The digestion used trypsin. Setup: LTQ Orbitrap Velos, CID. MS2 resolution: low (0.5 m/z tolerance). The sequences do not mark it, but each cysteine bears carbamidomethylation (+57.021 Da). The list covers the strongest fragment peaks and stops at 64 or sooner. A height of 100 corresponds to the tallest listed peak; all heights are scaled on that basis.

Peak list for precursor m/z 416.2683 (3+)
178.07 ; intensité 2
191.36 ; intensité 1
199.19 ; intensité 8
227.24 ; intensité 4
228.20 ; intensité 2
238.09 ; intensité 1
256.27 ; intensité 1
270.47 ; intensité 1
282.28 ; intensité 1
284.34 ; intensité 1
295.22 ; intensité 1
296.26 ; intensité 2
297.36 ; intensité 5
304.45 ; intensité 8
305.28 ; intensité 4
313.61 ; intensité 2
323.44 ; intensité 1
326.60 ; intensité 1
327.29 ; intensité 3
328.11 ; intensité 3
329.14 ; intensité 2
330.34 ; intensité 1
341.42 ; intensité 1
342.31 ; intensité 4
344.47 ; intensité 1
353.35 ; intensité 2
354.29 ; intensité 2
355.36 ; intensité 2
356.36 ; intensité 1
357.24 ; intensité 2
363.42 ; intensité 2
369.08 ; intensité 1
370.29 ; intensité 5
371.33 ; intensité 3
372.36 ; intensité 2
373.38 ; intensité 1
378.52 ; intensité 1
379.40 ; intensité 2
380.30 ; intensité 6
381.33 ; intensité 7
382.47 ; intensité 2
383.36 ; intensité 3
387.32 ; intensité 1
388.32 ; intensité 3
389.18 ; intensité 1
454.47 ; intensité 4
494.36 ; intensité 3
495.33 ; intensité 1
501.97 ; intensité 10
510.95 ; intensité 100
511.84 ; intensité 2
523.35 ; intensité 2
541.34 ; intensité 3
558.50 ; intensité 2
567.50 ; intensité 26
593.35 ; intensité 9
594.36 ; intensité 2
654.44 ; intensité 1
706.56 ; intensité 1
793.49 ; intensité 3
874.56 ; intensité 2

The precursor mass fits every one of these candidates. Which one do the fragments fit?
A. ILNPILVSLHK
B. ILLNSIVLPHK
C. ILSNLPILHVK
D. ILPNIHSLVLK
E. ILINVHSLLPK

B, peptide ILLNSIVLPHK. A count of matched b and y ions gives 6 for A, 15 for B, 8 for C, 6 for D and 8 for E.

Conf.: 99%
Annotation: {"a2": 199.19, "b2": 227.24, "y5++": 297.36, "y3": 381.33, "y3 isotope": 382.47, "y7-H2O++": 388.32, "y4": 494.36, "y4 isotope": 495.33, "y9-H2O++": 501.97, "y9++": 510.95, "b5": 541.34, "y10++": 567.50, "y5": 593.35, "y5 isotope": 594.36, "y7": 793.49}